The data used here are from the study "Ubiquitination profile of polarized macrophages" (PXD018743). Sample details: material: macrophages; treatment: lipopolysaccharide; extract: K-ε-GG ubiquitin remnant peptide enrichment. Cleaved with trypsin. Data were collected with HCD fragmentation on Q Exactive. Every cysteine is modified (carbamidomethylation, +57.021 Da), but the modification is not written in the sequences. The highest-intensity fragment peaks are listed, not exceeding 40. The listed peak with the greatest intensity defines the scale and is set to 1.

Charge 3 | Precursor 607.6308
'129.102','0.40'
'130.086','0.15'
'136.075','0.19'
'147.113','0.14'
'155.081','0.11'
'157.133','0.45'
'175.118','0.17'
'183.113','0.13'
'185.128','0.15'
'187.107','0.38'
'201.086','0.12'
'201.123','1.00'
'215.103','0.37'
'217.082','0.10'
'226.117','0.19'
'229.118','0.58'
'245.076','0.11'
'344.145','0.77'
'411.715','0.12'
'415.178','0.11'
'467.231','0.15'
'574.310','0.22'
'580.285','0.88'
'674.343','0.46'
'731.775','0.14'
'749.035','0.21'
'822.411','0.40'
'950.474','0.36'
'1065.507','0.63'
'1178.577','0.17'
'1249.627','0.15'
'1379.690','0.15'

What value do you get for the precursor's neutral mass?
Neutral mass = 3 × (m/z − 1.00728) = 1819.871 Da.

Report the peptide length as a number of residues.
Its length is 15 residues.

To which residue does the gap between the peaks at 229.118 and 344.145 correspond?
The residue matching the gap of 115.027 is aspartate (D), residue mass 115.027.

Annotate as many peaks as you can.
175.118 -> y1 | 580.285 -> y5 | 822.411 -> y6 | 411.715 -> y6^2+ | 950.474 -> y7 | 1065.507 -> y8 | 1178.577 -> y9 | 1249.627 -> y10 | 229.118 -> b2 | 344.145 -> b3 | 467.231 -> y7-17^2+ | 201.123 -> a2 | 157.133 -> AL-28 internal | 185.128 -> AL internal | 187.107 -> DV-28 internal | 201.086 -> EA internal | 215.103 -> DV internal | 217.082 -> ED-28 internal | 245.076 -> ED internal | 415.178 -> DVEA internal | 136.075 -> immonium Y

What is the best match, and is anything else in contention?
VEDVEALDQK(+114.04)GYNAR
Chance of being right: 99%
Could also be: nothing close

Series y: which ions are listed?
y1, y5, y6, y7, y8, y9 and y10.

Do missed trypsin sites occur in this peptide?
None were missed.

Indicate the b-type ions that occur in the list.
b2 and b3.

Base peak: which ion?
The signal at m/z 201.123 corresponds to a2, namely the first 2 residues (VE), charge 1+, minus CO.